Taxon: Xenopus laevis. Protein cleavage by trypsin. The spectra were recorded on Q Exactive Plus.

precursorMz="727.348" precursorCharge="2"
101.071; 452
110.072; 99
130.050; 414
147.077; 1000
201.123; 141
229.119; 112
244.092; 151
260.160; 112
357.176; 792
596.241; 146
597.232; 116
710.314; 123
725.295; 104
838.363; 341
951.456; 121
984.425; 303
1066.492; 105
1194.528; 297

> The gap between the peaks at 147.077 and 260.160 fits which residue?
Between the peaks lies a gap of 113.083, matching leucine or isoleucine (L/I), for which the residue mass is 113.084.

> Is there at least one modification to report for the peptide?
No.

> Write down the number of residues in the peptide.
12 residues.

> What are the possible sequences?
IDQLESDHQQIQ - confident

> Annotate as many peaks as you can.
147.077 -> y1 | 357.176 -> b3 | 101.071 -> Imm-Q | 130.050 -> y1-NH3 | 838.363 -> y7-NH3 | 984.425 -> y8 | 1194.528 -> b10 | 244.092 -> int. DQ | 201.123 -> a2 | 260.160 -> y2 | 229.119 -> b2 | 1066.492 -> b9 | 110.072 -> Imm-H

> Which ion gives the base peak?
m/z 147.077 = y1; the last residue (Q), charge 1+.

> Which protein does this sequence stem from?
Uncharacterized protein LOC431885 isoform X1 (actn1.S, A0A8J0TMH9), residues 683 to 694 (other genes whose proteins hold it: 3).

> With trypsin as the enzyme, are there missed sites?
Missed cleavages: none.

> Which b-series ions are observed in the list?
b2, b3, b9 and b10.